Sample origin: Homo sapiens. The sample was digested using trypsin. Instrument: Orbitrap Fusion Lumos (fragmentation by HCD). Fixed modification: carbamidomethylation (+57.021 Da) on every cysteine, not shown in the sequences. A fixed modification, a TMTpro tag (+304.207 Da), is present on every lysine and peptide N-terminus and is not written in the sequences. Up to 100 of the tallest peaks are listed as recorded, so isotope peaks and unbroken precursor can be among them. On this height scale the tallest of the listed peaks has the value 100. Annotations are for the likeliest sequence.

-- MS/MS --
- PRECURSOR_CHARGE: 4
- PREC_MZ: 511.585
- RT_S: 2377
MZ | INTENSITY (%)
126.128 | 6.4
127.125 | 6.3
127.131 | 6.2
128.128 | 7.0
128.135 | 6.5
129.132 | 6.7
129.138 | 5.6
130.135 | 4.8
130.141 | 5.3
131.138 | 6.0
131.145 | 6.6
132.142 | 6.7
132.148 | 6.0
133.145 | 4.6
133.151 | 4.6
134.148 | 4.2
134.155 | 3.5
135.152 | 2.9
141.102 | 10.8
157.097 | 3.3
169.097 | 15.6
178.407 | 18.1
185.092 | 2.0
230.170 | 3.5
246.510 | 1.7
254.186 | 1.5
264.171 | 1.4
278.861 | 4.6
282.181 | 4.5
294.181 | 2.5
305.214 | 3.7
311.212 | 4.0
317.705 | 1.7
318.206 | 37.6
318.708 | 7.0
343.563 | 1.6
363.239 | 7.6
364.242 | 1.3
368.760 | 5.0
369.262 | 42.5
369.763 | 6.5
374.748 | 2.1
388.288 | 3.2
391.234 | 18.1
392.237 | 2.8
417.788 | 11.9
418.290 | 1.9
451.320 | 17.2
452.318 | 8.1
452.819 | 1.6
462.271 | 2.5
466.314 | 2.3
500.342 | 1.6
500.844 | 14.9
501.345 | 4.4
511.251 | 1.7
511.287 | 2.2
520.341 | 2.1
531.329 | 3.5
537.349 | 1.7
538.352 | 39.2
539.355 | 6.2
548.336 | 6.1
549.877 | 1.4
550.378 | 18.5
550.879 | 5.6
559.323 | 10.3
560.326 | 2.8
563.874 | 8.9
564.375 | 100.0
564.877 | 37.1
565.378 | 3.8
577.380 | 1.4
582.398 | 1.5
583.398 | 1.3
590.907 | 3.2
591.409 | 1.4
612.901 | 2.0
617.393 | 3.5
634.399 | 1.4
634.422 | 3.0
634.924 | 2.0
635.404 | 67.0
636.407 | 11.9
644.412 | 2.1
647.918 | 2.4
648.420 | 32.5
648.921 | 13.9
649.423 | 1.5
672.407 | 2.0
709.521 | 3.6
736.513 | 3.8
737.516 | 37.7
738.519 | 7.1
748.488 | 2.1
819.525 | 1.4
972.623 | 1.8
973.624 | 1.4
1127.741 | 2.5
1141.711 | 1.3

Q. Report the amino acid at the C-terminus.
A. Lysine, K.

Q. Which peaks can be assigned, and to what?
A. 451.32 (y(1)+ +K), 538.35 (y(2)+ +S), 635.40 (y(3)+ +P), 318.21 (y(3)++), 748.49 (y(4)+ +L), 374.75 (y(4)++), 819.53 (y(5)+ +A), 737.52 (b(1)+ +K), 369.26 (b(1)++), 417.79 (b(2)++ +P), 466.31 (b(3)++ +P), 1127.74 (b(5)+ +PV), 564.38 (b(5)++), 612.90 (b(6)++ +P), 648.42 (b(7)++ +A), 520.34 (y(2)-H2O+), 617.39 (y(3)-H2O+), 548.34 (y(8)-NH3++), 709.52 (a(1)+), 141.10 (internal-PA-CO), 157.10 (internal-PS-CO), 169.10 (internal-PA), 185.09 (internal-PS), 282.18 (internal-PAL), 294.18 (internal-PPV), 391.23 (internal-PPPV), 462.27 (internal-PPVPA), 559.32 (internal-PPPVPA), 305.21 (tag ion), 126.13 (reporter ion), 127.13 (reporter ion), 127.13 (reporter ion), 128.13 (reporter ion), 128.14 (reporter ion), 129.13 (reporter ion), 129.14 (reporter ion), 130.14 (reporter ion), 130.14 (reporter ion), 131.14 (reporter ion), 131.15 (reporter ion), 132.14 (reporter ion), 132.15 (reporter ion), 133.15 (reporter ion), 133.15 (reporter ion), 134.15 (reporter ion), 134.16 (reporter ion), 135.15 (reporter ion), 318.71 (y(3)++ isotope), 369.76 (b(1)++ isotope), 392.24 (internal-PPPV isotope), 418.29 (b(2)++ isotope), 539.36 (y(2)+ isotope), 560.33 (internal-PPPVPA isotope), 564.88 (b(5)++ isotope), 565.38 (b(5)++ 2nd isotope), 636.41 (y(3)+ isotope), 648.92 (b(7)++ isotope), 649.42 (b(7)++ 2nd isotope), 738.52 (b(1)+ isotope)

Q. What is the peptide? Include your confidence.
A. KPPPVPALPSK
Confidence in the match: confident, 99%